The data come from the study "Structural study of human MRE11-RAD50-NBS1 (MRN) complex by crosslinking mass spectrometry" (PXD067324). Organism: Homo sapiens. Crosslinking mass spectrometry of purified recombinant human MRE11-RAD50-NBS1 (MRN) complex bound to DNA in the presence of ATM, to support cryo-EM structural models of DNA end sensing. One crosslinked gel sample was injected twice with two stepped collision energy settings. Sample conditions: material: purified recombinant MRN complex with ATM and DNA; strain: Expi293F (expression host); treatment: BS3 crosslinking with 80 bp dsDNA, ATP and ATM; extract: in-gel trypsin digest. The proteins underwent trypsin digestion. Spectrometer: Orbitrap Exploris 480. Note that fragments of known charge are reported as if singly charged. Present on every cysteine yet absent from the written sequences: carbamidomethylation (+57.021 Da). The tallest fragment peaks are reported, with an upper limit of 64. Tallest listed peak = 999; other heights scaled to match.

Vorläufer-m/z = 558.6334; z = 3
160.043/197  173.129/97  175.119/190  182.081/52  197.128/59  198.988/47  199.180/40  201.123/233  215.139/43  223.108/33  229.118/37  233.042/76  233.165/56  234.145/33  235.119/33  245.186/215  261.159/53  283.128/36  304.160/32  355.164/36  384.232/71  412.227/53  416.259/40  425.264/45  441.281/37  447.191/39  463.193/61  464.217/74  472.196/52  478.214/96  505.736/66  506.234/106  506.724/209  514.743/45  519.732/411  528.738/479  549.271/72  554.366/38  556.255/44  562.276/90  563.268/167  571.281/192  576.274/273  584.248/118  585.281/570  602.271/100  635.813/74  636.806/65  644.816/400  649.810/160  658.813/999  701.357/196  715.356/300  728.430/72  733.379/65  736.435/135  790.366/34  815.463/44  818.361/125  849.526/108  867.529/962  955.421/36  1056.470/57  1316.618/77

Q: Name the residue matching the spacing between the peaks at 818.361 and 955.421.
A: Taking the difference yields 137.060, in agreement with histidine (H), residue mass 137.059.

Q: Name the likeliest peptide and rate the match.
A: ISMDHPHHTLFIIL (confidence 99%)

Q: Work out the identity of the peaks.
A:
- 173.13: a2
- 197.13: int. TL-H2O
- 201.12: b2
- 215.14: int. TL
- 233.17: int. LF-CO
- 235.12: int. HP
- 245.19: y2
- 261.16: int. LF
- 447.19: b4
- 478.21: b8 2+
- 519.73: b9-H2O 2+
- 528.74: b9 2+
- 556.26: a5
- 576.27: b10-H2O 2+
- 584.25: b5
- 585.28: b10 2+
- 649.81: b11-H2O 2+
- 658.81: b11 2+
- 715.36: b12 2+
- 733.38: int. PHHTLF
- 790.37: a7
- 818.36: b7
- 955.42: b8
- 1056.47: b9
- 1316.62: b11

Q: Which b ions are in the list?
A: b2, b4, b5, b7, b8, b9, b10, b11 and b12.

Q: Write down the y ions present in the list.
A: y2.

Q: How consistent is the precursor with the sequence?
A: The error is +1.5 ppm, given a calculated m/z of 558.6326.

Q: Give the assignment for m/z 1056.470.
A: m/z 1056.470 is b9: the first 9 residues (ISMDHPHHT), charge 1+.